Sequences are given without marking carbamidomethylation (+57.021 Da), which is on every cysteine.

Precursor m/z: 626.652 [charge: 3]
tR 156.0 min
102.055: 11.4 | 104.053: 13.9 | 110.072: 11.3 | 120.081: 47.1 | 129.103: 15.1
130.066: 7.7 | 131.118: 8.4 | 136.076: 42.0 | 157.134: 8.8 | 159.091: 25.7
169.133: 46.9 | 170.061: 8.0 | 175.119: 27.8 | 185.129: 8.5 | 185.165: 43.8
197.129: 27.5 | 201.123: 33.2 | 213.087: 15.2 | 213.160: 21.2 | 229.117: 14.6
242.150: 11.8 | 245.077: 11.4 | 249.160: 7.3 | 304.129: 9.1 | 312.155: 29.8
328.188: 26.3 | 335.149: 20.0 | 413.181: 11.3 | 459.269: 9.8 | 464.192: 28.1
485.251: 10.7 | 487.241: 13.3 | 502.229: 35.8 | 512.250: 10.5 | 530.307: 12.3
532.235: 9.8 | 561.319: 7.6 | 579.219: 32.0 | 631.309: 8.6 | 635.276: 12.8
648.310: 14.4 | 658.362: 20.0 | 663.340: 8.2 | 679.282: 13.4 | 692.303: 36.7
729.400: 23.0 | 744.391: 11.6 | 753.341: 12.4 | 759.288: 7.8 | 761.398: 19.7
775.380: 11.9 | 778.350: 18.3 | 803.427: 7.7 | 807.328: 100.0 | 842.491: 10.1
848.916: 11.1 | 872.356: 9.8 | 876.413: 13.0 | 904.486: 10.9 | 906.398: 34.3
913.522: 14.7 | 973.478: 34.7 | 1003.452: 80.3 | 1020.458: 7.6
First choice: VIDIYTGLPVDIDECR
Est. probability: 0.99
Other possibilities: -
Chemical formula: C82H132N20O28S
Intensity explained: 55%
Backbone bonds with an ion: 10 of 15
From protein: Fibrillin-1 (FBN1, P35555)
Organism: Homo sapiens
Precursor neutral mass: 1876.934 Da
Assigned peaks:
- y6, 807.328
- y8, 1003.452
- internal PV-CO, 169.133
- a2, 185.165
- imm Y, 136.076
- y5, 692.303
- y8^2+, 502.229
- y7, 906.398
- internal ID-CO, 201.123
- y4, 579.219
- internal PVD, 312.155
- y3, 464.192
- y1, 175.119
- internal PV, 197.129
- b3, 328.188
- b2, 213.160
- y2, 335.149
- internal ID, 229.117
- b7-H2O, 744.391
- internal DE, 245.077
- imm E, 102.055

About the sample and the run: The specimen is from Homo sapiens. The peptide ions were fragmented by HCD.